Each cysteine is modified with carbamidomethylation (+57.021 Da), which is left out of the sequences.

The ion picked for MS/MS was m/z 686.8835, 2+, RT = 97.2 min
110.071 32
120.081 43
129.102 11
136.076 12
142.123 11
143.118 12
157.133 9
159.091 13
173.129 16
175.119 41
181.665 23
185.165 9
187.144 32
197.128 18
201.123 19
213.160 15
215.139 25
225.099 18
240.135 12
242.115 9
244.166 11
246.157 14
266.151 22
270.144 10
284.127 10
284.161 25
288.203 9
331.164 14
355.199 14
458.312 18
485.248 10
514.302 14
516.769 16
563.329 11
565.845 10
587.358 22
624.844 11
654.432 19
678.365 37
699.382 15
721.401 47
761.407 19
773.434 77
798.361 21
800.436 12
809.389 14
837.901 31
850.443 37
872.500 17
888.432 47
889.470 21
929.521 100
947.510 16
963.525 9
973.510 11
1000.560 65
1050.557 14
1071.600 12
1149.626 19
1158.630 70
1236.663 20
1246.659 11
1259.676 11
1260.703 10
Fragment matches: {"y1 +R": 175.119, "y2 +A": 246.157, "y4 +IV": 458.312, "y5 +E": 587.358, "y6 +W": 773.434, "y7 +V": 872.500, "y8 +G": 929.521, "y9 +A": 1000.560, "y10 +A": 1071.600, "y11 +S": 1158.630, "y12 +T": 1259.676, "b2 +IT": 215.139, "b2-H2O": 197.128, "b3-H2O": 284.161, "b4-H2O": 355.199, "a2": 187.144, "prec-NH3^2+": 678.365, "IV-CO internal": 185.165, "IV internal": 213.160, "TSAA internal": 331.164, "immonium W": 159.091}
Best hit: ITSAAGVWEIVAR
ID confidence: high, 99%
Elemental formula: C62H101N17O18 | Calculated mass: 1371.7510 Da | Intensity explained: 46% | Cleavages seen: 11 of 12 | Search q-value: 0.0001 | Organism: Mycobacterium tuberculosis | Precursor neutral mass: 1371.752 Da

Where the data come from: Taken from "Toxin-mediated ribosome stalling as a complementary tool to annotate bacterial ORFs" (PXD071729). Material from Mycobacterium tuberculosis H37Rv was analysed. Digest: trypsin. The mass spectrometer used for acquisition was Orbitrap Eclipse.